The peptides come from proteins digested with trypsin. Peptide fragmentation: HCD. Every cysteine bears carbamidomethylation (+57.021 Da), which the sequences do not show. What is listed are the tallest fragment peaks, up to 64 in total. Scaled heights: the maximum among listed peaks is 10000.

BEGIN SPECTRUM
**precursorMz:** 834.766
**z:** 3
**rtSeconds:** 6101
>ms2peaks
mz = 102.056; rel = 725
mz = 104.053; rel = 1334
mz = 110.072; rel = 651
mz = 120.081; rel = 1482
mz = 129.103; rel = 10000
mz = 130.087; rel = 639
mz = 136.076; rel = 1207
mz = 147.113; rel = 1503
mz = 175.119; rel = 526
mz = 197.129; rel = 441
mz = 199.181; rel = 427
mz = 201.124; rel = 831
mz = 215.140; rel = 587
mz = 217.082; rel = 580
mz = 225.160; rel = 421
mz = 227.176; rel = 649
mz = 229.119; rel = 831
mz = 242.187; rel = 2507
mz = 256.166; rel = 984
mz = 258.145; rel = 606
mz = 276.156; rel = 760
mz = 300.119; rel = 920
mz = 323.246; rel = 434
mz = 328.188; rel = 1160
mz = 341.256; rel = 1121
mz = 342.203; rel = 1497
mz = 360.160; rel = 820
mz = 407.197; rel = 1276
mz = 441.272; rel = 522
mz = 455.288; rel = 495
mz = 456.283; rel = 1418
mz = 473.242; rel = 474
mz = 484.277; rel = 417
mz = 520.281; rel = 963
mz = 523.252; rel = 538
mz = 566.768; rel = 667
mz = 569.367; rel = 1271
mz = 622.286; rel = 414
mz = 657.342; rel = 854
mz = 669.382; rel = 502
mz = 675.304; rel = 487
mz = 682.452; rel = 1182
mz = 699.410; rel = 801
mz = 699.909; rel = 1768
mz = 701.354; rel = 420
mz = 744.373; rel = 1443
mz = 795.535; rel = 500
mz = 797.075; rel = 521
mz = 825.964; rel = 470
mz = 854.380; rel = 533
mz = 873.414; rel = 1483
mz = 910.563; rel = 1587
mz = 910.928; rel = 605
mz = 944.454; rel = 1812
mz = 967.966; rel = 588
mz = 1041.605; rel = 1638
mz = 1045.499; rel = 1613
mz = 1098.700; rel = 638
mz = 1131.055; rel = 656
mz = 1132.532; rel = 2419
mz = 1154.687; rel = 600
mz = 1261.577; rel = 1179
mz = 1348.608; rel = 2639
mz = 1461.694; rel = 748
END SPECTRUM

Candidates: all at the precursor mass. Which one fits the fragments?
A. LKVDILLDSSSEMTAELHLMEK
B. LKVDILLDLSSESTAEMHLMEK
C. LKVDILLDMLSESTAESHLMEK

C, which is LKVDILLDMLSESTAESHLMEK. Ion types: b and y; matched: 15 for A, 15 for B and 27 for C.

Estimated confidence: very strong, 99%
What each peak is:
m/z 147.113: y1+
m/z 276.156: y2+
m/z 407.197: y3+
m/z 520.281: y4+
m/z 657.342: y5+
m/z 744.373: y6+
m/z 873.414: y7+
m/z 944.454: y8+
m/z 1045.499: y9+
m/z 523.252: y9++
m/z 1132.532: y10+
m/z 566.768: y10++
m/z 1261.577: y11+
m/z 1348.608: y12+
m/z 1461.694: y13+
m/z 854.380: y15++
m/z 910.928: y16++
m/z 1131.055: y20++
m/z 797.075: y21+++
m/z 242.187: b2+
m/z 341.256: b3+
m/z 456.283: b4+
m/z 569.367: b5+
m/z 682.452: b6+
m/z 795.535: b7+
m/z 910.563: b8+
m/z 1041.605: b9+
m/z 1154.687: b10+
m/z 129.103: y1-H2O+
m/z 130.087: y1-NH3+
m/z 258.145: y2-H2O+
m/z 622.286: y11-H2O++
m/z 225.160: b2-NH3+
m/z 323.246: b3-H2O+
m/z 199.181: internal IL-CO
m/z 201.124: internal LS
m/z 217.082: internal SE
m/z 227.176: internal IL
m/z 229.119: internal DI
m/z 328.188: internal VDI
m/z 342.203: internal DIL
m/z 360.160: internal LDM
m/z 441.272: internal VDIL
m/z 455.288: internal DILL
m/z 473.242: internal LLDM
m/z 102.056: immonium E
m/z 104.053: immonium M
m/z 110.072: immonium H